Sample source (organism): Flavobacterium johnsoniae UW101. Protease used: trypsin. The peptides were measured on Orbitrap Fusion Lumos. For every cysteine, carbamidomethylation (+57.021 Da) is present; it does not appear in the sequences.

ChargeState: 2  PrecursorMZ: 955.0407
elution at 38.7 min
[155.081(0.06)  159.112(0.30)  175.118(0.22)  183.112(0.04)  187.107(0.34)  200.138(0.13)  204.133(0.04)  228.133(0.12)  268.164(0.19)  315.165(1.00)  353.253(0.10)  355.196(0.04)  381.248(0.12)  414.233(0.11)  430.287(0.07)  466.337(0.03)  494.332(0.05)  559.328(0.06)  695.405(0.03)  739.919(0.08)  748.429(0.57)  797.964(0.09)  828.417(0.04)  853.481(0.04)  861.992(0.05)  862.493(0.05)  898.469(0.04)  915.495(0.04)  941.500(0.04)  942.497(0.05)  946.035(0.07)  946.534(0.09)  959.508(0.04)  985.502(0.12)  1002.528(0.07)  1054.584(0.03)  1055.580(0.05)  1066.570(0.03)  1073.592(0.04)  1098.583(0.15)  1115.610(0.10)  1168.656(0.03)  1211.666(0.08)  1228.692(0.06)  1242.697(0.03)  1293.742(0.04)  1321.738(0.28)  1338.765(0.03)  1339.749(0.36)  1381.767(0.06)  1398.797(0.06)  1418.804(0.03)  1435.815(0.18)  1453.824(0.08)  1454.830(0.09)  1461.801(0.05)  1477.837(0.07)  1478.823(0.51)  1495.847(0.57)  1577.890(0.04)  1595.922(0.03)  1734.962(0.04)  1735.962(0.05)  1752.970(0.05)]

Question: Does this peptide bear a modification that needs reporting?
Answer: No, none.

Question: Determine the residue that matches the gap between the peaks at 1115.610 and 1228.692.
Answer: Between the peaks lies a gap of 113.082, matching leucine or isoleucine (L/I), for which the residue mass is 113.084.

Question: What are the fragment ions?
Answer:
- 315.165: b3
- 748.429: y13^2
- 1495.847: y13
- 1478.823: y13-17
- 187.107: b2
- 159.112: a2
- 175.118: y1
- 268.164: internal PGL
- 1098.583: y9-17
- 200.138: internal VQ-28
- 985.502: y8-17
- 381.248: internal PGLI
- 228.133: internal VQ
- 414.233: b4
- 1115.610: y9
- 797.964: y14^2
- 946.534: parent-17^2
- 739.919: y13-17^2
- 1211.666: y10-17
- 430.287: y3
- 1002.528: y8
- 946.035: parent-18^2
- 1477.837: y13-18
- 1228.692: y10
- 559.328: y4
- 1398.797: y12
- 155.081: internal PG
- 1381.767: y12-17
- 862.493: y15^2+i
- 1735.962: b16+i
- 494.332: internal PGLIL
- 861.992: y15^2
- 915.495: y7
- 898.469: y7-17
- 853.481: y15-17^2
- 1577.890: y14-17
- 1734.962: b16

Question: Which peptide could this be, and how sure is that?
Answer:
1. SVQVPGLILSNLEEVRR [99%]